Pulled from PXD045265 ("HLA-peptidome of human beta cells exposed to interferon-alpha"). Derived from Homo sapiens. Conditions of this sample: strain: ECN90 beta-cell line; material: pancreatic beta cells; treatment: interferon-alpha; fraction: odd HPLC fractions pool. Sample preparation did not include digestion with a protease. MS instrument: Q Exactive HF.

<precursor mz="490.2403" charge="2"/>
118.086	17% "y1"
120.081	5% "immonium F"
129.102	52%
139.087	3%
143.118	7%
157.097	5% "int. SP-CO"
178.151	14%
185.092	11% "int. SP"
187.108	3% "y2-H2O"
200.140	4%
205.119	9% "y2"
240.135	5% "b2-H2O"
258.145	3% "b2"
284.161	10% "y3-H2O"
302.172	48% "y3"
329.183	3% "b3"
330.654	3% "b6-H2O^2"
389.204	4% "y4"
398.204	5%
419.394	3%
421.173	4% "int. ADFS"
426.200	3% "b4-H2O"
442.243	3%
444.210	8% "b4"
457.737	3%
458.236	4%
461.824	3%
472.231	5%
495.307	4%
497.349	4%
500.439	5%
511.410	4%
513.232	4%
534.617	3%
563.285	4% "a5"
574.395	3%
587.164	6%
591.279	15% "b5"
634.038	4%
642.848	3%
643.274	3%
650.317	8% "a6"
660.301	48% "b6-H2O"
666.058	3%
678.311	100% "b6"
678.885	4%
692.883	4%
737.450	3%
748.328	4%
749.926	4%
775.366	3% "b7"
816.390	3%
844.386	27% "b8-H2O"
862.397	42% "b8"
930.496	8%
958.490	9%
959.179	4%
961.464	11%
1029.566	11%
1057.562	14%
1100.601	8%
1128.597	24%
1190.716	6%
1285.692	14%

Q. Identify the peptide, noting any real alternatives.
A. KEADFSPSV - confident, 99%